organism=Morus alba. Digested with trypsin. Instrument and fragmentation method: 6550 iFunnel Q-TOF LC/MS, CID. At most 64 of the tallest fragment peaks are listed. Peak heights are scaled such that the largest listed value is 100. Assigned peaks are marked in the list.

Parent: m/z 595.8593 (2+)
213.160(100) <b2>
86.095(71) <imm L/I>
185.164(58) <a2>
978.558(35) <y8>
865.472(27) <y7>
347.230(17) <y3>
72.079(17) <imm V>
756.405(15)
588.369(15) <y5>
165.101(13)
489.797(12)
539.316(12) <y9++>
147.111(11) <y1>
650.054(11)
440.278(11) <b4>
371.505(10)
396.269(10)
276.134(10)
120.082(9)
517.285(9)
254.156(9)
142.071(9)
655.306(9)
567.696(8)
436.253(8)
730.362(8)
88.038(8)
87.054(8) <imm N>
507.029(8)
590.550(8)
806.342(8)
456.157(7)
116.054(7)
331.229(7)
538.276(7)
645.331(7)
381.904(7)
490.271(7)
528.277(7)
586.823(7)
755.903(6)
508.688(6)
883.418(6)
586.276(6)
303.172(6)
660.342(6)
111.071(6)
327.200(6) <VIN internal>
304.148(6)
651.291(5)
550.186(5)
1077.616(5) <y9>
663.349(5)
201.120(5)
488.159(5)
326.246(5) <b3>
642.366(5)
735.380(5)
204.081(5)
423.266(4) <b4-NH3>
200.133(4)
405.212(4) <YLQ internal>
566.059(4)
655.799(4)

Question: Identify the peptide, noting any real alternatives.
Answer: LVINYLQSLK
Confidence: 99%

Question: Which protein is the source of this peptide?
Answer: FKBP12-interacting protein of 37 kDa (L484_014565, W9RIB6, Morus notabilis), residues 160 to 169.

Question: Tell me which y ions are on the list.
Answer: y1, y3, y5, y7, y8 and y9.

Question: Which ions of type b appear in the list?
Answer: b2, b3 and b4.